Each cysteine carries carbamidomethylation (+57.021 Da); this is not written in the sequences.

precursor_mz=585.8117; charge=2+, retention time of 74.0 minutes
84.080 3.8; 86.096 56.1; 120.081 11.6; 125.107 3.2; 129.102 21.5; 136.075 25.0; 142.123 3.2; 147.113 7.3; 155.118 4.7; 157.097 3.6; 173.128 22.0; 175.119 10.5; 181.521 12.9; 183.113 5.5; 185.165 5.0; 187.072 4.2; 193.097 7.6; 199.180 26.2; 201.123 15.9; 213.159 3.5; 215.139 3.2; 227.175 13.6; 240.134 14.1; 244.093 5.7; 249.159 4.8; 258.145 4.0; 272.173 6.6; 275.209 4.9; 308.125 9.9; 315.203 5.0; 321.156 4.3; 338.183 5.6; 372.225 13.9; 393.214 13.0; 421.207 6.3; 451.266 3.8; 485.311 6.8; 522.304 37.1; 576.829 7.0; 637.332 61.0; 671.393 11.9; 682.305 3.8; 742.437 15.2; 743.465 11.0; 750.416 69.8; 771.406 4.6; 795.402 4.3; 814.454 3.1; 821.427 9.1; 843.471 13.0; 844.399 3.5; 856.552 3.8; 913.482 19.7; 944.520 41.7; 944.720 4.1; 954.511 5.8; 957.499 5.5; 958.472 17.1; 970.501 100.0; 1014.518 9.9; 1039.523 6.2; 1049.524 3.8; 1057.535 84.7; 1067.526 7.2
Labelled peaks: y1 +R 175.119 | y2 +Y 338.183 | y3 +L 451.266 | y4 +A 522.304 | y5 +D 637.332 | y6 +L 750.416 | y7 +Y 913.482 | y8 +G 970.501 | y9 +S 1057.535 | b2 +LS 201.123 | b3 +G 258.145 | b4 +Y 421.207 | y2-NH3 321.156 | y9-H2O 1039.523 | b2-H2O 183.113 | b3-H2O 240.134 | a2 173.128 | a4 393.214 | int DA 187.072 | int SGY 308.125 | L/I immonium 86.096 | Y immonium 136.075
Sequence: LSGYLDALYR
Estimated confidence: confident, 99%
PTMs: none | Mass error: +0.7 ppm | Intensity explained: 61% | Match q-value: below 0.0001 | Protein: Replication factor C subunit 1 (TGME49_235170, S8GEA3) | Position in protein: 1077-1086 | Species: Toxoplasma gondii | Observed mass: 1169.609 Da
Further peaks fit a co-eluting peptide: LLTTAWLGPAK, charge 2, m/z 585.85; its peaks: y1 147.113 | b2 227.175 | y3 315.203 | y4 372.225 | y5 485.311 | y6 671.393 | y8 843.471 | y9 944.520

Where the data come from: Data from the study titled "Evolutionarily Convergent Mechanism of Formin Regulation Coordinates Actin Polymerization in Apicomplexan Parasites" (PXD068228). Organism: Toxoplasma gondii ME49. Sample details: strain: ME49; extract: in-gel tryptic digest. Proteins were subjected to digestion with trypsin. MS used: Orbitrap Eclipse.